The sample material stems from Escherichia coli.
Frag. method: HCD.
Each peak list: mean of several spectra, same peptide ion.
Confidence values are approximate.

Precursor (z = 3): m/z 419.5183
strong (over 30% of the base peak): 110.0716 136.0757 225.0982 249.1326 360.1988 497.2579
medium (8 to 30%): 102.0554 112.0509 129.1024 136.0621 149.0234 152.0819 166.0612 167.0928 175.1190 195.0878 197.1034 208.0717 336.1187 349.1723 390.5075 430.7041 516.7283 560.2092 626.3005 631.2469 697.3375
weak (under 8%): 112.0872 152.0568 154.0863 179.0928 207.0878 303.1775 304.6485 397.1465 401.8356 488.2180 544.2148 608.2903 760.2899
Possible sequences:
  SHGDYAEHGQR, probability 99%
Formula: C51H73N19O19
Calculated mass: 1255.5330 Da
Bond coverage: 10 of 10
Species: Escherichia coli
Interpreted peaks: 175.1190 [y1]; 303.1775 [y2]; 360.1988 [y3]; 497.2579 [y4]; 249.1326 [y4^2+]; 626.3005 [y5]; 697.3375 [y6]; 349.1723 [y6^2+]; 430.7041 [y7^2+]; 488.2180 [y8^2+]; 516.7283 [y9^2+]; 390.5075 [y10^3+]; 225.0982 [b2]; 397.1465 [b4]; 560.2092 [b5]; 631.2469 [b6]; 760.2899 [b7]; 608.2903 [y5-18]; 304.6485 [y5-18^2+]; 207.0878 [b2-18]; 197.1034 [a2]; 167.0928 [int(HG-28)]; 195.0878 [int(HG)]; 336.1187 [int(GDY)]; 102.0554 [imm E]; 110.0716 [imm H]; 112.0872 [imm R-17]; 136.0757 [imm Y]